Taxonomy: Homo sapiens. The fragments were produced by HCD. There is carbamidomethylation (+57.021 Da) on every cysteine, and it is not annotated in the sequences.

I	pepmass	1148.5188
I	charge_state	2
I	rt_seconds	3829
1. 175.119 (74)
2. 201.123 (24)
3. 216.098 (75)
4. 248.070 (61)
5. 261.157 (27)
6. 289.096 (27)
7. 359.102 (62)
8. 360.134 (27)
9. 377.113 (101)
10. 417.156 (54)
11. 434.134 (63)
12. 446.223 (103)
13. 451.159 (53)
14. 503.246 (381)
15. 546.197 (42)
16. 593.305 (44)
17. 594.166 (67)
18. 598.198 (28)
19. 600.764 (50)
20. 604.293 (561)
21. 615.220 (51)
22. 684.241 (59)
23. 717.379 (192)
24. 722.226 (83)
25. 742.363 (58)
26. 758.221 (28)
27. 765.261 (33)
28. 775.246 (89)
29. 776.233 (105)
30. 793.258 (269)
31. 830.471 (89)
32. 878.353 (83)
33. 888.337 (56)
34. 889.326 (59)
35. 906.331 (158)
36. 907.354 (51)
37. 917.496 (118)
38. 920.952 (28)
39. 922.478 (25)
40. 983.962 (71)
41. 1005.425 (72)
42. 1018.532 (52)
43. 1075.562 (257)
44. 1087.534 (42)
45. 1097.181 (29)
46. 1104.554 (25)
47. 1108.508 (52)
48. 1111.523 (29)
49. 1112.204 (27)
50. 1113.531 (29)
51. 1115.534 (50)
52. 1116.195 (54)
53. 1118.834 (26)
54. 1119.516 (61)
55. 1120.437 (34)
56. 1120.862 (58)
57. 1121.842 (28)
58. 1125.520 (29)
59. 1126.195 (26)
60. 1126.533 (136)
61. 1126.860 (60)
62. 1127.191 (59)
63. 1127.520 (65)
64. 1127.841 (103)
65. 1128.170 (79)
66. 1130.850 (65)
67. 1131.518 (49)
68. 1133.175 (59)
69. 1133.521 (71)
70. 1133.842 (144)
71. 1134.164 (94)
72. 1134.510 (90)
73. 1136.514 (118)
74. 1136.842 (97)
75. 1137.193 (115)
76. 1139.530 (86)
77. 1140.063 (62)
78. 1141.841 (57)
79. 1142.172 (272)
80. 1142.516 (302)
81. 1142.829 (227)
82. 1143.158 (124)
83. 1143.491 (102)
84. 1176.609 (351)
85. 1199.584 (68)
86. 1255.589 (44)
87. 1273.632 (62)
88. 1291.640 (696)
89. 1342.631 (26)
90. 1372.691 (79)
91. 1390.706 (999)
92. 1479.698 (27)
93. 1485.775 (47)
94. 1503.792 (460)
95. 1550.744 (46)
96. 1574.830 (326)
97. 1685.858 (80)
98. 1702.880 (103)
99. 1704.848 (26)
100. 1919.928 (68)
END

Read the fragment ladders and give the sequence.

The precursor is at m/z 1148.5188, its charge is 2+, and its neutral mass is 2295.023 Da.

y series, read from the C-terminus, beginning at water plus a proton (19.018):
y 446.223: +427.205 = an unassigned stretch
y 503.246: +57.023 = G
y 604.293: +101.047 = T
y 717.379: +113.086 = L/I
y 830.471: +113.092 = L/I
y 917.496: +87.025 = S
y 1018.532: +101.036 = T
y 1075.562: +57.030 = G
y 1176.609: +101.047 = T
y 1291.640: +115.031 = D
y 1390.706: +99.066 = V
y 1503.792: +113.086 = L/I
y 1574.830: +71.038 = A
y 1702.880: +128.050 = Q
y 1919.928: +217.048 = tentatively C(+57.02) + G, order unknown
Taking the last y ion from MH+ leaves 376.10 = an unassigned stretch

b series from the N-terminal end, starting value H+ (1.007):
b2 248.070: +247.063 = tentatively C(+57.02) + S, order unknown
b3 377.113: +129.043 = E
b4 434.134: +57.021 = G
b5 594.166: +160.032 = C(+57.02)
b6 722.226: +128.060 = Q
b7 793.258: +71.032 = A
b8 906.331: +113.073 = L/I
b10 1120.437: +214.106 = tentatively D + V, order unknown

Partial sequence: <247.063>EGCQALVDTGTSLLTG<427.205>. L stands for leucine or isoleucine, which have the same mass.

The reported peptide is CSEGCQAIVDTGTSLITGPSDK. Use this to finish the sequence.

247.063: C[Carbamidomethyl]S, 247.063 by calculation
427.205: PSDK, 427.207 by calculation
Total: 2295.036 Da calculated, 2295.023 Da from the precursor.

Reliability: very likely, 90%
Assigned peaks: [(201.12, "int. SL"), (248.07, "b2"), (289.10, "int. CQ"), (359.10, "b3-H2O"), (360.13, "int. CQA"), (377.11, "b3"), (417.16, "int. GCQA"), (434.13, "b4"), (446.22, "y4"), (503.25, "y5"), (594.17, "b5"), (604.29, "y6"), (717.38, "y7"), (722.23, "b6"), (765.26, "a7"), (775.25, "b7-H2O"), (776.23, "b7-NH3"), (793.26, "b7"), (830.47, "y8"), (878.35, "a8"), (888.34, "b8-H2O"), (889.33, "b8-NH3"), (906.33, "b8"), (917.50, "y9"), (1005.43, "b9"), (1018.53, "y10"), (1075.56, "y11"), (1120.44, "b10"), (1139.53, "precursor-H2O^2"), (1176.61, "y12"), (1273.63, "y13-H2O"), (1291.64, "y13"), (1372.69, "y14-H2O"), (1390.71, "y14"), (1485.78, "y15-H2O"), (1503.79, "y15"), (1574.83, "y16"), (1685.86, "y17-NH3"), (1702.88, "y17"), (1919.93, "y19")]